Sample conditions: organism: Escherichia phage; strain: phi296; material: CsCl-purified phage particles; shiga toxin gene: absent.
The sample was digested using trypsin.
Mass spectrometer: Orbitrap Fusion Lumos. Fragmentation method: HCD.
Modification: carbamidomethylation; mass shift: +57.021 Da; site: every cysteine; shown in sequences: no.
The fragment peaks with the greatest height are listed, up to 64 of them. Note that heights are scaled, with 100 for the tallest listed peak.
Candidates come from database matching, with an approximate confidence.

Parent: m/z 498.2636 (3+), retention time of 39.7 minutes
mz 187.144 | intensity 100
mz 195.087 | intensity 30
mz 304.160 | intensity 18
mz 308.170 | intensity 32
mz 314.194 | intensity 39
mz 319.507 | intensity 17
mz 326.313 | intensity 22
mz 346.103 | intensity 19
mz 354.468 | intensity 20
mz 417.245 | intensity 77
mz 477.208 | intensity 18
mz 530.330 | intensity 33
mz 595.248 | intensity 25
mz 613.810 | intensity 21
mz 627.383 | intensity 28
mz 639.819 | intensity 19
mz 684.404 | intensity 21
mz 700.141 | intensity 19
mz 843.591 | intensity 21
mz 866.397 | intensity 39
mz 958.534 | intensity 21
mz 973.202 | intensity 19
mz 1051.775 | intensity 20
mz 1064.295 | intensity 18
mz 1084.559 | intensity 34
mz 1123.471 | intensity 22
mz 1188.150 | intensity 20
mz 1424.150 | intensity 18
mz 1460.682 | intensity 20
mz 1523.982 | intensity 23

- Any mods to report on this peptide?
  The answer is yes: deamidation on N6.

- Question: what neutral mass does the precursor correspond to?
  1491.769 Da, found by subtracting 1.00728 from the m/z and multiplying the difference by 3.

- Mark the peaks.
  304.16: y2 +ER | 417.25: y3 +L | 530.33: y4 +L | 627.38: y5 +P | 314.19: y5 2+ | 684.40: y6 +G | 1084.56: y10 | 639.82: y12 2+ +GH | 866.40: b9 | 187.14: a2 | 195.09: int GH | 308.17: int LGH

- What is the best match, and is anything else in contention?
  TLGHLN(deam)GDGPLLER (very likely, 90%)

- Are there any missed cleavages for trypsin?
  Missed sites: 0.

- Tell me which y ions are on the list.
  y2, y3, y4, y5, y6, y10 and y12.